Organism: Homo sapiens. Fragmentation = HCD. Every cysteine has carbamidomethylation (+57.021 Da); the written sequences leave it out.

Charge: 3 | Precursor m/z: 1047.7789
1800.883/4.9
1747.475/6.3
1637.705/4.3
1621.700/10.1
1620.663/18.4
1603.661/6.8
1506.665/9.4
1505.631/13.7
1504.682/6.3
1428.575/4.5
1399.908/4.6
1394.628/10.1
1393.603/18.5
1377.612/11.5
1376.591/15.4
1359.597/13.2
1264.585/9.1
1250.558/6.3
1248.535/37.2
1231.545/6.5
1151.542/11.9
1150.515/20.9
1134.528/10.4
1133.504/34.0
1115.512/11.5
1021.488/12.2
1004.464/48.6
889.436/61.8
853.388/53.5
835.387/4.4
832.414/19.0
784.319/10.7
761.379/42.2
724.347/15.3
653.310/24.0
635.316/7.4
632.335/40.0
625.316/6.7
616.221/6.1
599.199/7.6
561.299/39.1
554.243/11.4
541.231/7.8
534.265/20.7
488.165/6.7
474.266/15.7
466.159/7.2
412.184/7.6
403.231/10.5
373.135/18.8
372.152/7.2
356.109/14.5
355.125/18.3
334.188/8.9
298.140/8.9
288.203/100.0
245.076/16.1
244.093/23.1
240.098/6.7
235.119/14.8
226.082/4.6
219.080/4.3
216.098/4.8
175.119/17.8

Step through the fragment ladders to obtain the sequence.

The precursor at m/z 1047.7789, charge 3+, has a neutral mass of 3140.315 Da.

In the y series, reading runs from the C-terminus and begins at water plus a proton (19.018):
y1 175.119: +156.101 = R
y2 288.203: +113.084 = L/I
y3 403.231: +115.028 = D
y4 474.266: +71.035 = A
y5 561.299: +87.033 = S
y6 632.335: +71.036 = A
y7 761.379: +129.044 = E
y8 832.414: +71.035 = A
y9 889.436: +57.022 = G
y10 1004.464: +115.028 = perhaps D
y11 1133.504: +129.040 = E
y12 1248.535: +115.031 = D
y13 1376.591: +128.056 = Q
y14 1505.631: +129.040 = E
y15 1620.663: +115.032 = D
From the last y ion to the whole peptide (MH+): 1520.66 = a gap (residues unknown)

Stepping through the b ions from the N-terminus, beginning from a proton (1.007):
b2 219.080: +218.073 = possibly A + M(+15.99), or M + S
b 554.243: +335.163 = a gap (residues unknown)
b 653.310: +99.067 = V
b 724.347: +71.037 = A
b 853.388: +129.041 = E
b 1021.488: +168.100 = possibly A + P
b 1150.515: +129.027 = E
b 1393.603: +243.088 = possibly D + Q, or E + N, or G + W

Given the precursor mass, the b ion at 1393.603 and the y ion at 1620.663 break bonds that are 128.06 apart: Q

These steps get as far as [gap 218.073][gap 335.163]VAE[gap 168.100]E[gap 243.088]QDEQDE[gap 115.028]GAEASADLR, leaving the gaps open. L = Leu or Ile.

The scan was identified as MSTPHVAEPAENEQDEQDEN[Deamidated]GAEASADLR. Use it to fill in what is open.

Gap 218.073 -> MS (218.073)
Gap 335.163 -> TPH (335.159)
Gap 168.100 -> PA (168.090)
Gap 243.088 -> NE (243.086)
Gap 115.028 -> N[Deamidated] (115.027)
Whole peptide: calculated 3140.311 Da, measured 3140.315.

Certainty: 99%
Assignments: y1 at 175.119, internal EN-CO at 216.098, b2 at 219.080, internal EN-H2O at 226.082, internal PH at 235.119, internal EN at 244.093, internal DE at 245.076, y2 at 288.203, internal AEP at 298.140, internal PHV at 334.188, internal ENE-H2O at 355.125, internal NEQ at 372.152, internal ENE at 373.135, y3 at 403.231, internal PAEN at 412.184, y4 at 474.266, internal DEQD at 488.165, internal PHVAE at 534.265, b5 at 554.243, y5 at 561.299, a6 at 625.316, y6 at 632.335, b6 at 653.310, b7 at 724.347, y7 at 761.379, y8 at 832.414, b8 at 853.388, y9 at 889.436, y10 at 1004.464, b10 at 1021.488, y11 at 1133.504, b11 at 1150.515, y12 at 1248.535, y13 at 1376.591, b13 at 1393.603, y14 at 1505.631, y15 at 1620.663